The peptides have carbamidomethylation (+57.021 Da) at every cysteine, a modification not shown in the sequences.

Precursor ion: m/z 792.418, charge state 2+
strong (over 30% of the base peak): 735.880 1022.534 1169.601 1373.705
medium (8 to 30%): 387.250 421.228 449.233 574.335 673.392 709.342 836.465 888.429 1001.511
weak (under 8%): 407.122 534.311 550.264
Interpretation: LPGFFGEYVGLTGAR
How sure: 99%
Other candidates: -
PTMs: none
Molecular formula: C75H110N18O20
Monoisotopic mass: 1582.8144 Da
Matched intensity: 78%
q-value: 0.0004
Residues whose order the peaks leave open: G3-F4, G6-E7, G10-R15
Identified fragments: y6 (574.335), y7 (673.392), y14^2+ (735.880), y8 (836.465), y10 (1022.534), y11 (1169.601), y13 (1373.705)

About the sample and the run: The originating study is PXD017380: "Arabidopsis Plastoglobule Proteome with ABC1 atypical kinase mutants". Sample organism: Arabidopsis thaliana. Sample conditions: strain: Col-0; time: 2.5 weeks growth; medium: soil, 16 hour photoperiod. Proteolytic enzyme: trypsin. Instrument of acquisition: Q Exactive.